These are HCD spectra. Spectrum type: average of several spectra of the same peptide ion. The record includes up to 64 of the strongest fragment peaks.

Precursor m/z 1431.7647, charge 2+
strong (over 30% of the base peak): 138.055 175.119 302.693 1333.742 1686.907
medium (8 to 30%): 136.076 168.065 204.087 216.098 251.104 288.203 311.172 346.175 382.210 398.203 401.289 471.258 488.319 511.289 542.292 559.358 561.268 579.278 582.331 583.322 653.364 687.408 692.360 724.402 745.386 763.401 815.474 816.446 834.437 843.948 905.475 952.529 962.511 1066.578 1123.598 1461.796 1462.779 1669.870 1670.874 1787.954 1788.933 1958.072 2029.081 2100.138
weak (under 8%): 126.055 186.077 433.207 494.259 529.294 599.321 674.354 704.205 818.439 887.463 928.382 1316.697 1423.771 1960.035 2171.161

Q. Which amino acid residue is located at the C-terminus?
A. Residue: arginine (R).

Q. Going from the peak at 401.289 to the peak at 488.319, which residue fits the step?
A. A difference of 87.030 is observed; it matches serine (S), residue mass 87.032.

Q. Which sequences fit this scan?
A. {"YSISQLAAAGLTPQQPLGNHQQASLLR": "very strong"}

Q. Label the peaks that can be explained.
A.
- 136.076: immonium Y
- 175.119: y_1
- 216.098: internal SQ
- 251.104: b_2
- 288.203: y_2
- 346.175: b_3-H2O
- 382.210: internal PLGN
- 401.289: y_3
- 433.207: b_4-H2O
- 488.319: y_4
- 559.358: y_5
- 561.268: b_5-H2O
- 579.278: b_5
- 674.354: b_6-H2O
- 687.408: y_6
- 692.360: b_6
- 745.386: b_7-H2O
- 763.401: b_7
- 815.474: y_7
- 834.437: b_8
- 843.948: y_15++
- 887.463: b_9-H2O
- 905.475: b_9
- 952.529: y_8
- 1066.578: y_9
- 1123.598: y_10
- 1316.697: y_12-NH3
- 1333.742: y_12
- 1461.796: y_13
- 1462.779: y_13 isotope
- 1669.870: y_15-NH3
- 1670.874: y_15-NH3 isotope
- 1686.907: y_15
- 1787.954: y_16
- 1788.933: y_16 isotope
- 1958.072: y_18
- 2029.081: y_19
- 2100.138: y_20
- 2171.161: y_21

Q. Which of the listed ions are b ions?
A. b2, b5, b6, b7, b8 and b9.

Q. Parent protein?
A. Membrane-bound lytic murein transglycosylase B (mltB, P41052), residues 290 to 316.